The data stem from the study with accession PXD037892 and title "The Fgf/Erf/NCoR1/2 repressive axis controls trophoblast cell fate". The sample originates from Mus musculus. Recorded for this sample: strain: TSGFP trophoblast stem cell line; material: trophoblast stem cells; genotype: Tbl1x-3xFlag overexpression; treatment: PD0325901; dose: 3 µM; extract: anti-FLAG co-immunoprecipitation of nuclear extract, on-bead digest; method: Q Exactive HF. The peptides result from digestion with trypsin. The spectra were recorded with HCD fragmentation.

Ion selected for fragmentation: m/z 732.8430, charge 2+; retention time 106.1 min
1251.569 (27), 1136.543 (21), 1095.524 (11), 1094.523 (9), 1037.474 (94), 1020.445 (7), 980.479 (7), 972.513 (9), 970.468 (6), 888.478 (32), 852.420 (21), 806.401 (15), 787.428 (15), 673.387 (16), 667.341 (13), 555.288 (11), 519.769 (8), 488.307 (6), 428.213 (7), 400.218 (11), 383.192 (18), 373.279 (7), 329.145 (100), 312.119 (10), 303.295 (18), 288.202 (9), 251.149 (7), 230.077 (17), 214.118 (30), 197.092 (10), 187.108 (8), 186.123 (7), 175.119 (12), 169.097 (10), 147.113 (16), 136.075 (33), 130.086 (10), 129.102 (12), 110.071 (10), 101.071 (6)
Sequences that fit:
- VNDVC[+45.9877]TNGQDLIK (prob. 99%)
Modified residues: methylthio (MMTS) blocking on C5 | Precursor mass error: -2.3 ppm | Share of listed intensity explained: 66% | Bond coverage: 9 of 12 | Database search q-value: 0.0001 | Protein's organism: Mus musculus | Neutral mass: 1463.671 Da | Order not shown by the fragments: V1-N2, G8-Q9
Assigned peaks: 147.113: y1 | 373.279: y3 | 488.307: y4 | 673.387: y6 | 787.428: y7 | 888.478: y8 | 1037.474: y9 | 1136.543: y10 | 1251.569: y11 | 214.118: b2 | 329.145: b3 | 428.213: b4 | 129.102: y1-H2O | 130.086: y1-NH3 | 1020.445: y9-NH3 | 197.092: b2-NH3 | 312.119: b3-NH3 | 186.123: a2 | 400.218: a4 | 230.077: int ND | 101.071: Imm-Q